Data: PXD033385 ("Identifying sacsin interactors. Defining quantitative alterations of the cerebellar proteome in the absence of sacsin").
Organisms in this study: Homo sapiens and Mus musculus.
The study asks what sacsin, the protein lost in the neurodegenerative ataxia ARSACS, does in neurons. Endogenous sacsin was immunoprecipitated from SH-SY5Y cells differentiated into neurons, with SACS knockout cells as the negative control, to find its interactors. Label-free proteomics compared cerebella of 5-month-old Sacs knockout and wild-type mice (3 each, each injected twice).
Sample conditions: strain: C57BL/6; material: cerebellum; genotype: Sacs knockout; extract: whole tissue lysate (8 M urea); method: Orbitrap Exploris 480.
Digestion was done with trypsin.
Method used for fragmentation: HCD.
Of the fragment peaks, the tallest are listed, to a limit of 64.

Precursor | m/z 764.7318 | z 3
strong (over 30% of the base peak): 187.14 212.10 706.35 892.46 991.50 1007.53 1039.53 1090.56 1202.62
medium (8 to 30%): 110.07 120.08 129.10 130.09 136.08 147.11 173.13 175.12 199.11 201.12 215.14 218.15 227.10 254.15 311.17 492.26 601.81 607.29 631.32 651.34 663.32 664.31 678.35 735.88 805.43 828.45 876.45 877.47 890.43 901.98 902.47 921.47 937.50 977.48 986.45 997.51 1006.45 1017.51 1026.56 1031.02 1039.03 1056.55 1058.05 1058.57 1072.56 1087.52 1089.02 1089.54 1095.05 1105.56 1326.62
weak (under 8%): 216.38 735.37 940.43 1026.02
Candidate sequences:
  LTGM(ox)AFRVPTPNVSVVDLTCR	very high
Modified residues: oxidation on M4; Calculated mass: 2291.1766 Da; Precursor mass error: -1.3 ppm; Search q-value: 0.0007; Observed mass: 2291.174 Da; Order taken from the database: L1-T2, G3-M4, R7-T10, V13-S14, L18-C20
Matched peaks: 120.08 -> imm. F | 175.12 -> y1 | 187.14 -> a2 | 199.11 -> int(PT) | 212.10 -> int(PN) | 215.14 -> b2 | 254.15 -> b3-H2O | 311.17 -> int(PNV) | 492.26 -> y4 | 601.81 -> y11++ | 607.29 -> y5 | 651.34 -> b12++ | 706.35 -> y6 | 735.88 -> b14-NH3++ | 805.43 -> y7 | 828.45 -> y15++ | 901.98 -> y16++ | 902.47 -> y16++ M+1 | 937.50 -> y17++ | 1007.53 -> y19-CH4SO++ | 1031.02 -> y19-NH3++ | 1039.53 -> y19++ | 1072.56 -> b10-H2O | 1090.56 -> b10 | 1105.56 -> y10 | 1202.62 -> y11